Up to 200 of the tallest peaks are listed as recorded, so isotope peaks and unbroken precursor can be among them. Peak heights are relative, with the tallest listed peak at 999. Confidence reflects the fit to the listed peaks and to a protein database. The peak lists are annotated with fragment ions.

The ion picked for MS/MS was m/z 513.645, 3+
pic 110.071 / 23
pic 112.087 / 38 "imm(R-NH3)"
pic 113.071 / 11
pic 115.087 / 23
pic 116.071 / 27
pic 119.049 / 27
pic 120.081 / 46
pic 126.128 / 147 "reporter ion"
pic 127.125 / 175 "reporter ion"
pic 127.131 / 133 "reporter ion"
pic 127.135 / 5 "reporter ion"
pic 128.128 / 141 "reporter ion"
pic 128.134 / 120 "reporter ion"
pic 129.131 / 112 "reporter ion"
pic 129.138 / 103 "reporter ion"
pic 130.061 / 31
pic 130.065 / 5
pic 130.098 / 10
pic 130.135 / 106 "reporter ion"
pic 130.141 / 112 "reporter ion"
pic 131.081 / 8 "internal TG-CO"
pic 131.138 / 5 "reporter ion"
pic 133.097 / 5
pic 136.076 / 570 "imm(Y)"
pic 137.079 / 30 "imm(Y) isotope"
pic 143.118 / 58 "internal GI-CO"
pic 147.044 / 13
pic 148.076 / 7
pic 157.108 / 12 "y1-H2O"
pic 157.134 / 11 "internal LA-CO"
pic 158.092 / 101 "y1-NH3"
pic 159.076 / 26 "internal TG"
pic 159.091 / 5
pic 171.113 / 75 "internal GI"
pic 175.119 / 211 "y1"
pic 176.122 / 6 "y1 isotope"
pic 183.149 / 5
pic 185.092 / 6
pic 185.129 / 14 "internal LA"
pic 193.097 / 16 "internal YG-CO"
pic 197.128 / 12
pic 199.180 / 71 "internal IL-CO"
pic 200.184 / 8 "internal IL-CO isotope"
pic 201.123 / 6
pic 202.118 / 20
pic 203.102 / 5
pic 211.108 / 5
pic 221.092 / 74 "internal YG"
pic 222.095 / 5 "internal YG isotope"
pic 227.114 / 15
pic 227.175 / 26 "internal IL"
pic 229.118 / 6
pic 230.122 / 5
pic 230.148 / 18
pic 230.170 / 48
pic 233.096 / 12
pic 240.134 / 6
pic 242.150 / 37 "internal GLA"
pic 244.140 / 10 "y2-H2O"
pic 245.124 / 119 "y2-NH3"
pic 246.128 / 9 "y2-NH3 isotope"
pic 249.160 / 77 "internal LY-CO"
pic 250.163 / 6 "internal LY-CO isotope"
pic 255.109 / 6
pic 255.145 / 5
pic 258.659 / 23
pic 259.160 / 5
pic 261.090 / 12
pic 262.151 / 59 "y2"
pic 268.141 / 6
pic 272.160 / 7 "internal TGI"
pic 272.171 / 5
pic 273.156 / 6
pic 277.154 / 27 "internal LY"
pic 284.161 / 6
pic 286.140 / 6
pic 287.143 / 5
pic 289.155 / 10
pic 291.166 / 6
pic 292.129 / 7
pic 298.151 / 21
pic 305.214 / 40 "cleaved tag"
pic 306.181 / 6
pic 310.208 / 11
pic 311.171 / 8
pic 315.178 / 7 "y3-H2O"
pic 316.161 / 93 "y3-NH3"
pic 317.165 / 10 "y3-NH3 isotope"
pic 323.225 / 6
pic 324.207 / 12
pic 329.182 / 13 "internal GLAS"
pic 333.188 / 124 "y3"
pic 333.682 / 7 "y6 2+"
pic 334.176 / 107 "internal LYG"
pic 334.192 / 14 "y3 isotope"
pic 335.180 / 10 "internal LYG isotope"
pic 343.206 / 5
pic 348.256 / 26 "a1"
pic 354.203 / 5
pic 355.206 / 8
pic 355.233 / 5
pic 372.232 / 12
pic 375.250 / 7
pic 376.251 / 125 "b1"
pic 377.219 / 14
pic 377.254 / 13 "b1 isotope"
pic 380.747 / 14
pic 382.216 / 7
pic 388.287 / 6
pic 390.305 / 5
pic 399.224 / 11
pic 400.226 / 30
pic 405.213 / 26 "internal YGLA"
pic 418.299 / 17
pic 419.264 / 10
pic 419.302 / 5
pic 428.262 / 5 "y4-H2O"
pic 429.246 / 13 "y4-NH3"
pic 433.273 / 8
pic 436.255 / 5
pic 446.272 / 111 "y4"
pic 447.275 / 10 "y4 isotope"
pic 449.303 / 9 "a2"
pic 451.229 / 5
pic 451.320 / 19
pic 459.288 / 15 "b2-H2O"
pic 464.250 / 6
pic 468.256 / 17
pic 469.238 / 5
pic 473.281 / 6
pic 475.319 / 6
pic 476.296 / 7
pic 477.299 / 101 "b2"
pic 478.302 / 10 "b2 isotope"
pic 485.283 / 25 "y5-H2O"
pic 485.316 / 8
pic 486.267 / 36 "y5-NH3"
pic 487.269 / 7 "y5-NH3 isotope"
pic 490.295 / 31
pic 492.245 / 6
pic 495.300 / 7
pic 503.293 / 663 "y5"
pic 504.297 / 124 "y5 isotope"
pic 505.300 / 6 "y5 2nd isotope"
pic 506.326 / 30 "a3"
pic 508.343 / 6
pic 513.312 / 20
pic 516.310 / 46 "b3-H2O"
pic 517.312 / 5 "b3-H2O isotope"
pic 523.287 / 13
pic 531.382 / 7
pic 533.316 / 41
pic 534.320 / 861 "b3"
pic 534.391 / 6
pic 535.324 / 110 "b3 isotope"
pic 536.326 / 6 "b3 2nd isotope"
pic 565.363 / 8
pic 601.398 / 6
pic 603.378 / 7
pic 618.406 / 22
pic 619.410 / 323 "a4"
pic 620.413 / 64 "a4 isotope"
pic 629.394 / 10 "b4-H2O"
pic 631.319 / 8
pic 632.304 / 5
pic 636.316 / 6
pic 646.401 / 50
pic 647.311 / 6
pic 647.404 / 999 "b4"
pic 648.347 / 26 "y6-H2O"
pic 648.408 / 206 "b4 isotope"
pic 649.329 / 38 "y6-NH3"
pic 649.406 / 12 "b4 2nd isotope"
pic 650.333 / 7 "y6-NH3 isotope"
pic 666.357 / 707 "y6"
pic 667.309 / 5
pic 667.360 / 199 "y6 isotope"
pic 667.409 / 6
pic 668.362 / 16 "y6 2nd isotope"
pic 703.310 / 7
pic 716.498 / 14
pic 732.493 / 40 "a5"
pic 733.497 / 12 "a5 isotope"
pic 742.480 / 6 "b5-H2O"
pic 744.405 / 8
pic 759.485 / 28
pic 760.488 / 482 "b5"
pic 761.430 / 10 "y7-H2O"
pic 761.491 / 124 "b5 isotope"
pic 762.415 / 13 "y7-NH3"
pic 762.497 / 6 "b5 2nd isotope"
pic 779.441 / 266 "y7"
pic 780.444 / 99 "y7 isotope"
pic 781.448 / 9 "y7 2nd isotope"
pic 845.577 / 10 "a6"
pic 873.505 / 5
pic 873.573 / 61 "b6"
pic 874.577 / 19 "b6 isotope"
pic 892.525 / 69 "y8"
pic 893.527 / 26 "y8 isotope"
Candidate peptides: {"[+304.2071]-ATGILLYGLASR": 0.99}
Explained intensity: 89% | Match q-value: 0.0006 | Source protein: Glutamine--tRNA ligase (QARS1, P47897) | Residues: 51-62 | Species: Homo sapiens | Measured neutral mass: 1537.913 Da | Order not shown by the fragments: none

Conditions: Organism(s): Homo sapiens. The digest was prepared with trypsin. Instrument used: Orbitrap Exploris 480. Fragmentation used: HCD.